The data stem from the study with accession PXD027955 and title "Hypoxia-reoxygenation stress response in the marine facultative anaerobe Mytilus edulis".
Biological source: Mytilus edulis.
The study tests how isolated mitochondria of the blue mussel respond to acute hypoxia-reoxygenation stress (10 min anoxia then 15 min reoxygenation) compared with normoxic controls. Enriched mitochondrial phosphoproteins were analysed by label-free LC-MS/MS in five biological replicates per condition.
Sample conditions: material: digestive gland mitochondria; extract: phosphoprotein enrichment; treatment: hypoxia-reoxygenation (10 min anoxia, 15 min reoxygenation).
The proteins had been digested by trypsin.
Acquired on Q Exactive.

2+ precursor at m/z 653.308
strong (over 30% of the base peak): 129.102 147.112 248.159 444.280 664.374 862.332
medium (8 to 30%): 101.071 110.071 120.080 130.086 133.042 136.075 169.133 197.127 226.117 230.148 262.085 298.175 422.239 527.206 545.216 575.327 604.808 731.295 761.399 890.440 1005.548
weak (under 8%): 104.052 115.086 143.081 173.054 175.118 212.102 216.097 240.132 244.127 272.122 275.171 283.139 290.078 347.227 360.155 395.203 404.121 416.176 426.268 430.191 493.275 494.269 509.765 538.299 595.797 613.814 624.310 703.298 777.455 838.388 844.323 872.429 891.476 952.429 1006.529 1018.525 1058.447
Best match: DGDKEWMPVTK
Reliability: near certain, 99%
Alternative assignments: none close
Molecular formula: C57H88N14O19S
Matched intensity: 67%
Protein's organism: Mytilus edulis
Ions assigned: imm M (104.05) | y1-H2O (129.10) | y1-NH3 (130.09) | y1 (147.11) | PV-CO internal (169.13) | b2 (173.05) | PV internal (197.13) | y2-H2O (230.15) | DK internal (244.13) | y2 (248.16) | PVT internal (298.18) | y3 (347.23) | b4 (416.18) | y4-H2O (426.27) | GDKE internal (430.19) | y4 (444.28) | y8^2 (509.77) | b5-H2O (527.21) | b5 (545.22) | y5 (575.33) | y10^2 (595.80) | a6 (703.30) | b6 (731.30) | y6 (761.40) | b7-H2O (844.32) | b7 (862.33) | y7-H2O (872.43) | y7 (890.44) | y8 (1018.53) | b9 (1058.45)
Likely co-fragmented peptide: C[+57.0215]ENM[+15.9949]MMAFGAK, charge 2, m/z 653.26; its peaks: y3 (275.17) | b2 (290.08) | b3 (404.12) | y4 (422.24) | y5 (493.28) | y6 (624.31)